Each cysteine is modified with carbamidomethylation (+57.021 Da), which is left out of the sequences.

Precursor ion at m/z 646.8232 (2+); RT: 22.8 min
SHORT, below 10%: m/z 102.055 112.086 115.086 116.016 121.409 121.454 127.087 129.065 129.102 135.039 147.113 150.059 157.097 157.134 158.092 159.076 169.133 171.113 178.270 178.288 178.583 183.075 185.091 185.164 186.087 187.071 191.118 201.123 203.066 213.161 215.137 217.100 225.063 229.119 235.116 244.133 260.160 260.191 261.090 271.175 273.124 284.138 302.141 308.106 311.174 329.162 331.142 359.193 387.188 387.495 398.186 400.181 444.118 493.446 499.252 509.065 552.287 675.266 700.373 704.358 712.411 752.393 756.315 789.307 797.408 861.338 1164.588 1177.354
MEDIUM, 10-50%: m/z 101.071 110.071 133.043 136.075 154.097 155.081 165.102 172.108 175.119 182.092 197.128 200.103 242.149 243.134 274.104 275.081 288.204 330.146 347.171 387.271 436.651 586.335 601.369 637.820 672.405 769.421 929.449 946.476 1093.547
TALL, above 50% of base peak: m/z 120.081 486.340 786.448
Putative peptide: QAFCNADVVIR (secure, 99%)
Mass error: -1.9 ppm; Intensity explained: 62%; Protein match: Metalloproteinase inhibitor 2 (TIMP2, P16035); Taxon: Homo sapiens; Measured neutral mass: 1291.632 Da; Peptide ends: one end was not made by the enzyme
Assigned peaks:
120.08	immonium F
486.34	y4
786.45	y7
946.48	y8
175.12	y1
637.82	prec-H2O²⁺
672.41	y6
601.37	y5
182.09	b2-H2O
1093.55	y9
172.11	a2
387.27	y3
133.04	immonium C(cam)
288.20	y2
200.10	b2
929.45	y8-NH3
330.15	b3-NH3
101.07	a1
347.17	b3
769.42	y7-NH3
275.08	internal CN
329.16	b3-H2O
271.18	y2-NH3
186.09	internal NA
183.08	b2-NH3
187.07	internal AD
308.11	internal FC
185.16	internal VI-CO
159.08	internal AD-CO
1164.59	y10
789.31	b7-H2O
400.18	internal NADV
213.16	internal VI
158.09	y1-NH3
112.09	immonium R-NH3

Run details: Sampled organism(s): Homo sapiens. Sample conditions: material: conditioned medium; strain: follower subpopulation. The digest was prepared with trypsin. Setup: Thermo Orbitrap Fusion Lumos Tribrid, HCD.